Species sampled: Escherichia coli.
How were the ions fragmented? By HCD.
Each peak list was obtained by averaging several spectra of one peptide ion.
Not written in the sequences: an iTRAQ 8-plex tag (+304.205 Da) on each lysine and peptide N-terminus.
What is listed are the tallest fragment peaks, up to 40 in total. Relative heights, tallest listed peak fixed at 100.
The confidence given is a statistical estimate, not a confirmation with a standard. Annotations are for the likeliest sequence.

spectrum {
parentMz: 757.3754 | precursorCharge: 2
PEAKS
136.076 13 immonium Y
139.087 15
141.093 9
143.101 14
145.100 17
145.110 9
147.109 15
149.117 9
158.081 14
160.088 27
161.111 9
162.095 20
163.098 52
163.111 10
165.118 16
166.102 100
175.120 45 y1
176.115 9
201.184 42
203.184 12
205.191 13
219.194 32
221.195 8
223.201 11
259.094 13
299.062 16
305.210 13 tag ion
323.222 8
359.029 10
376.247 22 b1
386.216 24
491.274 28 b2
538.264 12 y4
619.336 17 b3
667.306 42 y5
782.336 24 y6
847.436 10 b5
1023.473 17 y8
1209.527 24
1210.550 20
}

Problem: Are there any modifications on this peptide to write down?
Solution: Reportable modification: yes; deamidation on N5.

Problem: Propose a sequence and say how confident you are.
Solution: ADQIN[+0.9840]EAYER (0.99)

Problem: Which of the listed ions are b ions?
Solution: b1, b2, b3 and b5.

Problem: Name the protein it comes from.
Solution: Aldehyde reductase YahK (yahK, P75691), residues 321 to 330.